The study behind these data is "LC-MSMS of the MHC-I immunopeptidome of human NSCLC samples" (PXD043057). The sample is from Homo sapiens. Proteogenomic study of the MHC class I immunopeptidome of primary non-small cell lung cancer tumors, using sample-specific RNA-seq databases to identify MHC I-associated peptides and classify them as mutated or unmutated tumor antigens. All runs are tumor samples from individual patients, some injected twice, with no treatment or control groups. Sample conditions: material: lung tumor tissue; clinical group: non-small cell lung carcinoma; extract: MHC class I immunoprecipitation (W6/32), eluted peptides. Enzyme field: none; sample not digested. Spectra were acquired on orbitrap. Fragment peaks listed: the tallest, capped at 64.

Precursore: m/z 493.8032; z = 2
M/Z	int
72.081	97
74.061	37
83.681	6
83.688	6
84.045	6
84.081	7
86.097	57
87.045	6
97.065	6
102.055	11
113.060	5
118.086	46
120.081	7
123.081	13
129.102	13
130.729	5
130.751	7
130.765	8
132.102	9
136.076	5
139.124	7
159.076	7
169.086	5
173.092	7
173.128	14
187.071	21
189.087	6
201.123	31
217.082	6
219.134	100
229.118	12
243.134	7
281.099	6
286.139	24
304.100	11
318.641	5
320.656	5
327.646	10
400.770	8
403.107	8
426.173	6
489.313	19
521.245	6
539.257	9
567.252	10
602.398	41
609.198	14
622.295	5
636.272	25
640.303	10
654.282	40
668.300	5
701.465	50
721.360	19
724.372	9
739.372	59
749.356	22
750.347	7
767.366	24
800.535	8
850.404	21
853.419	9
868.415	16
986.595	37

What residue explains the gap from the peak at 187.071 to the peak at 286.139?
The distance between the peaks is 99.068, which fits the residue mass of valine (V), 99.068.

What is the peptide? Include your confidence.
  GEVVLSRKV, 99%

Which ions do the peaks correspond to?
y1: 118.09
y4: 489.31
y5: 602.40
y6: 701.47
y7: 800.54
y7^2: 400.77
b2: 187.07
b3: 286.14
a2: 159.08
precursor: 986.60
Imm-V: 72.08
Imm-E-H2O: 84.05
Imm-K-NH3: 84.08
Imm-L/I: 86.10
Imm-E: 102.06

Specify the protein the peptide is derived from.
Complement C3 (C3, P01024), residues 298 to 306.

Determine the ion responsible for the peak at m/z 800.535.
The ion y7 gives the peak at m/z 800.535; it corresponds to the last 7 residues (VVLSRKV), charge 1+.

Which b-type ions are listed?
b2 and b3.